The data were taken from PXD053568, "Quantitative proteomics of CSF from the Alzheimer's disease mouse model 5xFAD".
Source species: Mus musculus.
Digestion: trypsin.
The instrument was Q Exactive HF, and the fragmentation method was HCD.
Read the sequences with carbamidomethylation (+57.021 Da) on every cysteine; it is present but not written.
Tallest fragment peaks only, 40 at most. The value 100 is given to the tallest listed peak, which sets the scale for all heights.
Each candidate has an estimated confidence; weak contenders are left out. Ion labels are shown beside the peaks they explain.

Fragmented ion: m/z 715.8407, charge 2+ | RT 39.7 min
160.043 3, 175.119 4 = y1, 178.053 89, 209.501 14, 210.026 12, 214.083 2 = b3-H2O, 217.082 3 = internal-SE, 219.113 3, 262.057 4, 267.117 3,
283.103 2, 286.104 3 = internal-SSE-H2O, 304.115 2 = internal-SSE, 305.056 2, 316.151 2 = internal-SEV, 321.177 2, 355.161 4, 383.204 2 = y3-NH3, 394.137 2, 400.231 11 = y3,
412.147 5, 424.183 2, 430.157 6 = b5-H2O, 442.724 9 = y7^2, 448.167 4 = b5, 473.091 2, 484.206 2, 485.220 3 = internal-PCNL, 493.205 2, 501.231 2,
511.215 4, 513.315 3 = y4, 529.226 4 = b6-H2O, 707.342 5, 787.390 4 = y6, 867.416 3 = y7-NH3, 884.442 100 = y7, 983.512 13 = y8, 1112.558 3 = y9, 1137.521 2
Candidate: GSSSEVPCNLPQR
Confidence in the match: almost certain, 99%
Competing matches: nothing close
Chemical formula: C57H95N19O22S
Calculated mass: 1429.6620 Da
Mass error: +3.4 ppm
Share of listed intensity explained: 52%
Bond coverage: 7 of 12
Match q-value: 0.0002
Observed mass: 1429.667 Da